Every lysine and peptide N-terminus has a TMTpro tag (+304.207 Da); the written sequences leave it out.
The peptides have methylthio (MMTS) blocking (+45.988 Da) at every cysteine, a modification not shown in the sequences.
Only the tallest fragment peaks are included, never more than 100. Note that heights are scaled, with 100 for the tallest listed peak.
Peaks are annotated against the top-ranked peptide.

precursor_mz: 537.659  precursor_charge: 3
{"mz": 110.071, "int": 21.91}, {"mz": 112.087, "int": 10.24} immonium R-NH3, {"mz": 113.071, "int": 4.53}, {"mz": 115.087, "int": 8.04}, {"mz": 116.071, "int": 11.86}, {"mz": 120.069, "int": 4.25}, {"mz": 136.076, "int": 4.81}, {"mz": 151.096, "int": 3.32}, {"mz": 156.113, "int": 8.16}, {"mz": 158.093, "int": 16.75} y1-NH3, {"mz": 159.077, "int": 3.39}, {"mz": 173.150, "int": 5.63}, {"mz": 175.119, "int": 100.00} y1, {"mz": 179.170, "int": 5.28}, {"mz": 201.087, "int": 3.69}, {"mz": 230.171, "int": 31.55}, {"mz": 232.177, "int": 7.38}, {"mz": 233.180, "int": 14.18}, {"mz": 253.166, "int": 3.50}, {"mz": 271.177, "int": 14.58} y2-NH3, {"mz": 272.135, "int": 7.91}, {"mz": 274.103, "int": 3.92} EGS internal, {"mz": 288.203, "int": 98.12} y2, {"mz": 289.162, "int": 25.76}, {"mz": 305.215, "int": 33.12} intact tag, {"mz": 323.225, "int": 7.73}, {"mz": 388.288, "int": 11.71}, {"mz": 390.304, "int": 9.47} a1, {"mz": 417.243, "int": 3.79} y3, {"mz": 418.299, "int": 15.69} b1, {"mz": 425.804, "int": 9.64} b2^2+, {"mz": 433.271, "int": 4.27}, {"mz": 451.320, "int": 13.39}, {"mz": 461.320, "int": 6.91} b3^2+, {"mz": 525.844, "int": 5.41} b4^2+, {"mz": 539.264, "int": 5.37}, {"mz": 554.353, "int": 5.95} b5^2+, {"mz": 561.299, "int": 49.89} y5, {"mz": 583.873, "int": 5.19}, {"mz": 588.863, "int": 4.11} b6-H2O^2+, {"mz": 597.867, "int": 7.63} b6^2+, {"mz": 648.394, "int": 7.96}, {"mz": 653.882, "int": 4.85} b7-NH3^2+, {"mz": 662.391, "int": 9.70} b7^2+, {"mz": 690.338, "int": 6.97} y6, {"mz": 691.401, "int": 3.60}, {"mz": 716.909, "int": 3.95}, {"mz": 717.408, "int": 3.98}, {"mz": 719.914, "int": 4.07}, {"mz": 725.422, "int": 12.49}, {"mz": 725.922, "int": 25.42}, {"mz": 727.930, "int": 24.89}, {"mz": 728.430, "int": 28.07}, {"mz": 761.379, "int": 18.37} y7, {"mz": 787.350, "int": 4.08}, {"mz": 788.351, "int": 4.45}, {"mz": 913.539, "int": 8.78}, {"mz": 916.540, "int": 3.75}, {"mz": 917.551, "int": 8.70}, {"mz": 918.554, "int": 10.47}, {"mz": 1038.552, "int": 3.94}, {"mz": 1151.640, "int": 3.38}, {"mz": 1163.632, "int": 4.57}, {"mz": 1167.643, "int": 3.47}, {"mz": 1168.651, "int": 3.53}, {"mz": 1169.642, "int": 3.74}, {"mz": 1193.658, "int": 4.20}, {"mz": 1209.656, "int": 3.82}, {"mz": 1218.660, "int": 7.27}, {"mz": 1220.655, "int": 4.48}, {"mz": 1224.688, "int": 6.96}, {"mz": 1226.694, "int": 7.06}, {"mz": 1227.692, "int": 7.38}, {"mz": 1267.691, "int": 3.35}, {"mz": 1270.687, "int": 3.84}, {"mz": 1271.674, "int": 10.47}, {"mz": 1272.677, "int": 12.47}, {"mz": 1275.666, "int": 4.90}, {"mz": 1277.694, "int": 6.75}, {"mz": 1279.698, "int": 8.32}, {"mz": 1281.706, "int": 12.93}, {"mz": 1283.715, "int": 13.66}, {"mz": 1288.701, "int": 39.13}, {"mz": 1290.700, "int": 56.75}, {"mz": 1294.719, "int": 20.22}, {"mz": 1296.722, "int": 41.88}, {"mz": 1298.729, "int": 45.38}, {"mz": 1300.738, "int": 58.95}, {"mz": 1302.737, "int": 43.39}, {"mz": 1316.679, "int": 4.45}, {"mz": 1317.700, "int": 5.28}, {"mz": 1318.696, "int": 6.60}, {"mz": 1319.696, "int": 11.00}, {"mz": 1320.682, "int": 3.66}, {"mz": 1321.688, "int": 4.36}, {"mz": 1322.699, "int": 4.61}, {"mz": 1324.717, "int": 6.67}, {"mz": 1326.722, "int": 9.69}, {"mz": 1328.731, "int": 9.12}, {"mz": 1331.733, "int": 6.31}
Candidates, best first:
#1 LKAEGSEIR (0.99)
Mods: only the fixed ones
Molecular formula: C58[13C]14H125N15[15N]4O21
Intensity explained: 33%
Cleavages seen: 8 of 8
Measured neutral mass: 1609.955 Da
Order not shown by the fragments: none

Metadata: Species: Homo sapiens. Experimental condition: strain: LNCaP; material: nuclear lysate. Enzyme used for proteolysis: trypsin. Recorded with HCD fragmentation (instrument: Orbitrap Exploris 480).